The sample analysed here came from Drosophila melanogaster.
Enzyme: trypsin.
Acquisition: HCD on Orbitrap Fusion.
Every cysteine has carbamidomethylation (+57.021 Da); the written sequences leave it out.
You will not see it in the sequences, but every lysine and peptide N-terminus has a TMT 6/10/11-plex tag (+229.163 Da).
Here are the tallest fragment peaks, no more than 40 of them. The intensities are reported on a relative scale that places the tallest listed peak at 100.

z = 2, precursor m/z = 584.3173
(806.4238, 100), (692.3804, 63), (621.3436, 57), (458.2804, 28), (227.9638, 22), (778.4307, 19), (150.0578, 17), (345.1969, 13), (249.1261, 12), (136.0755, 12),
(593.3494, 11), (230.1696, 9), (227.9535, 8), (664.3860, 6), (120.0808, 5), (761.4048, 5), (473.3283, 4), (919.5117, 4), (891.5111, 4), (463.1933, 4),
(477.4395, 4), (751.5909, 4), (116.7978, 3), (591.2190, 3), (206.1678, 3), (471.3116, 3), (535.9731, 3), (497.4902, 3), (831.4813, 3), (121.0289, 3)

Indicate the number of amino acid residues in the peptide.
Length: 8 residues.

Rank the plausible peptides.
DLYANIVM (99%)

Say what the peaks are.
136.0755 [imm. Y], 150.0578 [y1], 230.1696 [whole tag], 249.1261 [y2], 345.1969 [b1], 458.2804 [b2], 593.3494 [a3], 621.3436 [b3], 664.3860 [a4], 692.3804 [b4], 778.4307 [a5], 806.4238 [b5], 891.5111 [a6], 919.5117 [b6]

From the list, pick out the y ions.
y1 and y2.